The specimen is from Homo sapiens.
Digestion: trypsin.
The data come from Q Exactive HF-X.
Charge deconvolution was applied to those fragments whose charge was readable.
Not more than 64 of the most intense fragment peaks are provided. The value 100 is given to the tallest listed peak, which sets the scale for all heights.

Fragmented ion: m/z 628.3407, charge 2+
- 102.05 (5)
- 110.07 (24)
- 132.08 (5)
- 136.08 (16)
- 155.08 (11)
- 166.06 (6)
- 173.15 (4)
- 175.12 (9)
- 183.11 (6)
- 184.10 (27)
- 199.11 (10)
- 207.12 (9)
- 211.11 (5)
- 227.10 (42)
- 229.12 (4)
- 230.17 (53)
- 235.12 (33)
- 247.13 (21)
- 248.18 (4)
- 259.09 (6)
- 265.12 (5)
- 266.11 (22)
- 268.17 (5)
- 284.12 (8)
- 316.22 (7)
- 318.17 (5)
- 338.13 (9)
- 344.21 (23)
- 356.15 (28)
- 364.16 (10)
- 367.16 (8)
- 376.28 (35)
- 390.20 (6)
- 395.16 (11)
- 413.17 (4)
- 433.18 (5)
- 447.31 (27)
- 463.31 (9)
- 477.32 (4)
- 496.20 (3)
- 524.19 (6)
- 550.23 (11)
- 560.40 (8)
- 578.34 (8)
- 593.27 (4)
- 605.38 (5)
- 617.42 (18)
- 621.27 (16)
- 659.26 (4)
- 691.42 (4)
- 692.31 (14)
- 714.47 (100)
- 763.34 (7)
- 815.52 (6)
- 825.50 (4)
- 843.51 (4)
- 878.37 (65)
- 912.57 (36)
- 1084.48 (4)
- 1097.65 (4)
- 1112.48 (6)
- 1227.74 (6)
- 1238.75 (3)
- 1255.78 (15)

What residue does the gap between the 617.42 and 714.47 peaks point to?
That is a gap of 97.05, so it matches proline (P) (residue mass 97.05).

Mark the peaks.
376.28 y1, 447.31 y2, 560.40 y3, 617.42 y4, 714.47 y5, 843.51 y6, 284.12 b3, 413.17 b4, 825.50 y6-H2O, 266.11 b3-H2O, 395.16 b4-H2O, 102.05 a1, 268.17 int. PGL, 338.13 int. PEE-H2O, 356.15 int. PEE, 230.17 cleaved tag

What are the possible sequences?
EGPEEPGLAK(tmt)
Confidence: secure, 98%

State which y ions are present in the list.
y1, y2, y3, y4, y5 and y6.